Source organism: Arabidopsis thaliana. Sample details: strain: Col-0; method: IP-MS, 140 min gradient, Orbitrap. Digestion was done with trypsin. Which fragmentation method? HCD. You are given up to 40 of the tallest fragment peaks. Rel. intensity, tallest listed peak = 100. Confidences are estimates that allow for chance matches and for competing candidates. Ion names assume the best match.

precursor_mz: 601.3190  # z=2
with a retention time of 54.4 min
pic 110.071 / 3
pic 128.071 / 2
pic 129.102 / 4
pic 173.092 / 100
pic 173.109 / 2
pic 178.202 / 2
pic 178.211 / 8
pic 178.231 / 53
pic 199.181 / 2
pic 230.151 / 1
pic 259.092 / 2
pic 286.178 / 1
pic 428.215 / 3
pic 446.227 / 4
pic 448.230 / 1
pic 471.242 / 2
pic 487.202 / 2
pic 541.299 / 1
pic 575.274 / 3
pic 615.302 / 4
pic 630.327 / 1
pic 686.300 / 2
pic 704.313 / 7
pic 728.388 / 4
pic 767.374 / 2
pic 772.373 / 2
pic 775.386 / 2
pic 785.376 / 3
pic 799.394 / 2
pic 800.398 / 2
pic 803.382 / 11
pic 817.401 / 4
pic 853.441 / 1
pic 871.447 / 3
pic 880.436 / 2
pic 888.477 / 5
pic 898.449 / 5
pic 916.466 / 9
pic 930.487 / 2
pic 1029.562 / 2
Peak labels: 173.092 is y2+; 286.178 is y3+; 446.227 is b4+; 575.274 is b5+; 704.313 is b6+; 803.382 is b7+; 916.466 is b8+; 428.215 is b4-H2O+; 686.300 is b6-H2O+; 785.376 is b7-H2O+; 898.449 is b8-H2O+; 775.386 is a7+; 888.477 is a8+; 230.151 is TK internal; 259.092 is EE internal; 487.202 is EEEV internal
Call: STKEEEVLIPG
Confidence: almost certain
Next best: none in contention
Modified residues: none
Monoisotopic mass: 1200.6238 Da
Error: -0.3 ppm
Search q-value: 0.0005
Precursor neutral mass: 1200.623 Da
Stretches of unproven order: S1-E4, P10-G11